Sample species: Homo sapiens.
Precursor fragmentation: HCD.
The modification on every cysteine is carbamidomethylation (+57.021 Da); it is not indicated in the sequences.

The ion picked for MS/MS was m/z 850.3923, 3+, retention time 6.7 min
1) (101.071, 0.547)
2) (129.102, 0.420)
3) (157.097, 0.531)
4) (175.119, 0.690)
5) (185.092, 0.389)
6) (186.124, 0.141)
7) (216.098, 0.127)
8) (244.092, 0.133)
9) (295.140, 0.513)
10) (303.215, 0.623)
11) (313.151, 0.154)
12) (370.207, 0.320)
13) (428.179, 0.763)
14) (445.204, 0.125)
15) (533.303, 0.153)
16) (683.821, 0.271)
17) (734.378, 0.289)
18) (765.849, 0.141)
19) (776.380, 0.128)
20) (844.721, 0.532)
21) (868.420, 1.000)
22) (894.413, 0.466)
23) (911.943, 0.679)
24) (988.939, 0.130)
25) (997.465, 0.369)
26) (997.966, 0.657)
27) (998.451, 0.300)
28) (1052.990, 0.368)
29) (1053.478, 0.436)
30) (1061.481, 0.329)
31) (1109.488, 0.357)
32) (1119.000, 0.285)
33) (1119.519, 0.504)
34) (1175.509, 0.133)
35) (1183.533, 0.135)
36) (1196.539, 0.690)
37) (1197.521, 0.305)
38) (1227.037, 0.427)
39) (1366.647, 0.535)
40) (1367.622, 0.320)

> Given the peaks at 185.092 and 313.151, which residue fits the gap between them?
A difference of 128.059 is observed; it matches glutamine (Q), residue mass 128.059.

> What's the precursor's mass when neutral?
It is 2548.155 Da, since (m/z − 1.00728) × 3 gives that value.

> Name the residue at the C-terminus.
That is arginine (R).

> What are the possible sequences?
PSQDQGNSPSGKGLSSQCSNTEKR (0.99)

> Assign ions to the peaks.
{"y1": 175.119, "y2": 303.215, "y4": 533.303, "y6": 734.378, "y7": 894.413, "y9": 1109.488, "y10": 1196.539, "y12": 1366.647, "y12^2": 683.821, "y14^2": 776.380, "y16^2": 868.420, "y17^2": 911.943, "y19^2": 997.465, "y20^2": 1061.481, "y21^2": 1119.000, "b2": 185.092, "b3": 313.151, "b4": 428.179, "b12": 1183.533, "y19-NH3^2": 988.939, "y20-NH3^2": 1052.990, "b3-H2O": 295.140, "a2": 157.097, "parent-NH3^3": 844.721, "int. GK": 186.124, "int. SQ": 216.098, "int. QD": 244.092, "int. PSGK": 370.207, "imm(Q)": 101.071, "y19^2 13C": 997.966}

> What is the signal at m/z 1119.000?
The peak at m/z 1119.000 is y21^2: the last 21 residues (DQGNSPSGKGLSSQCSNTEKR), charge 2+.

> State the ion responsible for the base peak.
m/z 868.420 is assigned as y16^2, that is, the last 16 residues (PSGKGLSSQCSNTEKR), charge 2+.